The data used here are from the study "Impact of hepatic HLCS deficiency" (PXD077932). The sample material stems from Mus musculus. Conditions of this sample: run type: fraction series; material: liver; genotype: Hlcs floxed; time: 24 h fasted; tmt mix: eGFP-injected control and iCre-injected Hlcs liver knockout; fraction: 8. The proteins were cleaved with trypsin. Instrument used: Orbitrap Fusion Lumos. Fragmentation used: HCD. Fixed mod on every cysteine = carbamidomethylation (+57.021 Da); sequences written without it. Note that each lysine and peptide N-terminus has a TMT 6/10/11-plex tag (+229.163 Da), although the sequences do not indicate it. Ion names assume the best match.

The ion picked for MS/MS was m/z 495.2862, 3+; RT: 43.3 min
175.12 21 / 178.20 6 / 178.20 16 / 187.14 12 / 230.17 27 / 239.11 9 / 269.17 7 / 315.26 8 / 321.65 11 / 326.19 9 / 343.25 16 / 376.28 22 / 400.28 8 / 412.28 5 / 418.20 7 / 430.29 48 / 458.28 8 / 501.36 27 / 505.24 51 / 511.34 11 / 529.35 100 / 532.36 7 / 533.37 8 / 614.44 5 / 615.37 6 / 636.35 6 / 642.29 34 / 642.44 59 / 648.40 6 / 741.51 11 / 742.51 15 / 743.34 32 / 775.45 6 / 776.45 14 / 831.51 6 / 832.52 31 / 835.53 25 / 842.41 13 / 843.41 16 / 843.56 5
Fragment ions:
175.12: y1
230.17: intact tag
239.11: int. TH
315.26: a1
321.65: y5²⁺
343.25: b1
412.28: b2-H2O
418.20: y3
430.29: b2
501.36: a3
505.24: y4
511.34: b3-H2O
529.35: b3
614.44: a4
642.29: y5
642.44: b4
741.51: b5
743.34: y6
842.41: y7
Interpretation: LSVIVTHSNER (very high)
Formula: C61[13C]4H111N18[15N]O20 | Precursor error: +0.7 ppm | Intensity explained: 68% | Cleavages seen: 9 of 10 | Organism: Mus musculus | Precursor neutral mass: 1482.837 Da